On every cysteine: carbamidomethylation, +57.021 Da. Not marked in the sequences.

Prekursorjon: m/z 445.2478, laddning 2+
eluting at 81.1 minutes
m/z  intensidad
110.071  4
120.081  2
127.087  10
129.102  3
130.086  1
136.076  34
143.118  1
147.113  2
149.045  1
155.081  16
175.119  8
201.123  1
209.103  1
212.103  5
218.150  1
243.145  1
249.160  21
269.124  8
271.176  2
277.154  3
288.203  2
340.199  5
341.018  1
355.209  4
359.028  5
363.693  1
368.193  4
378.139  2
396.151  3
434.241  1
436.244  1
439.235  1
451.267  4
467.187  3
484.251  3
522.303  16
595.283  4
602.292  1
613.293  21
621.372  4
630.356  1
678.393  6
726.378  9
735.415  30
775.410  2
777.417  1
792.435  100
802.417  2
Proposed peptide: PGGGVAYIR
Match confidence: very high
Alternative assignments: none close
Elemental formula: C40H64N12O11; Error: -0.8 ppm; Intensity explained: 78%; Backbone bonds with an ion: 8 of 8; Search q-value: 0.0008; Observed mass: 888.481 Da; Order not fixed by the main ion series: none
Peak identities: 175.119 is y1; 288.203 is y2; 451.267 is y3; 522.303 is y4; 621.372 is y5; 678.393 is y6; 735.415 is y7; 792.435 is y8; 155.081 is b2; 212.103 is b3; 269.124 is b4; 368.193 is b5; 602.292 is b7; 271.176 is y2-NH3; 434.241 is y3-NH3; 775.410 is y8-NH3; 127.087 is a2; 340.199 is a5; 436.244 is p-H2O²⁺; 249.160 is int(YI-CO); 277.154 is int(YI); 136.076 is Imm-Y

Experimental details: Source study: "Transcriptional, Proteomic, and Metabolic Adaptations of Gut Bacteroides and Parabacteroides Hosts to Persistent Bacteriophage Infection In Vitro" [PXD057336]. Digestion protease: trypsin. Fragmentation by HCD; spectra measured on Orbitrap Exploris 480.